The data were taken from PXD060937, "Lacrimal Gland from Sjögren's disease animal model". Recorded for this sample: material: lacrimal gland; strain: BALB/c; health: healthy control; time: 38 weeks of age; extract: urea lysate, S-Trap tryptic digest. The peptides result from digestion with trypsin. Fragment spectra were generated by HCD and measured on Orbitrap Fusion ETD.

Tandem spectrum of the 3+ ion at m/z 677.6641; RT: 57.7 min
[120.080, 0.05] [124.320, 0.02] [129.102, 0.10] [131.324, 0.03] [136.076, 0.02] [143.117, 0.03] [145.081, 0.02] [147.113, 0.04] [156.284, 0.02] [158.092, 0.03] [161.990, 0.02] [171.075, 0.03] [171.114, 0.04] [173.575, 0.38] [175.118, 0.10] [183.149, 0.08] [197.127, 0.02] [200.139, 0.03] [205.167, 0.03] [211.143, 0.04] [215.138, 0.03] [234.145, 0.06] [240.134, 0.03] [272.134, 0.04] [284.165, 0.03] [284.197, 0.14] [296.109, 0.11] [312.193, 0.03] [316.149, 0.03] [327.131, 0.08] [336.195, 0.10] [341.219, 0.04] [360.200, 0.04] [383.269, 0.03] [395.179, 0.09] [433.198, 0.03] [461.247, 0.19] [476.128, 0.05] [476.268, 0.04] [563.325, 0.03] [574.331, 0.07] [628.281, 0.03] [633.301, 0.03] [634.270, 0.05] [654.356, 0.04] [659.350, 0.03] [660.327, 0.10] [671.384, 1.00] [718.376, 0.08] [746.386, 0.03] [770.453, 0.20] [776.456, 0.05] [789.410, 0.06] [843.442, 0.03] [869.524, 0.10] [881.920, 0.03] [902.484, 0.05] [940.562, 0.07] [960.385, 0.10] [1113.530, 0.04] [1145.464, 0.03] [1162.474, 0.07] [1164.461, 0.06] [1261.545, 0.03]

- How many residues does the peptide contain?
  Residues: 18.

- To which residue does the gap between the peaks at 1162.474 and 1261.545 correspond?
  Taking the difference yields 99.071, in agreement with valine (V), residue mass 99.068.

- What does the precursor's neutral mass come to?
  2029.970 Da, where the mass equals 3 times (m/z − 1.00728).

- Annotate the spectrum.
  [(175.118, "y1"), (360.200, "y3"), (461.247, "y4"), (574.331, "y5"), (671.384, "y6"), (336.195, "y6++"), (770.453, "y7"), (869.524, "y8"), (940.562, "y9"), (634.270, "b5"), (960.385, "b8"), (1162.474, "b10"), (1261.545, "b11"), (158.092, "y1-NH3"), (272.134, "y2-NH3"), (654.356, "y6-NH3"), (240.134, "b2-H2O"), (143.117, "int AV-CO"), (171.114, "int AV"), (183.149, "int PI-CO"), (197.127, "int VP"), (211.143, "int PI"), (215.138, "int IT"), (312.193, "int PIT"), (327.131, "int PND"), (476.128, "int C[Methylthio]PND"), (628.281, "int PNDMAV")]

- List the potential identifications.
  EKNIC[Methylthio]PNDMAVVPITANR
Confidence: 99%

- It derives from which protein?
  Prolactin-inducible protein homolog (Pip, P02816), residues 119 to 136.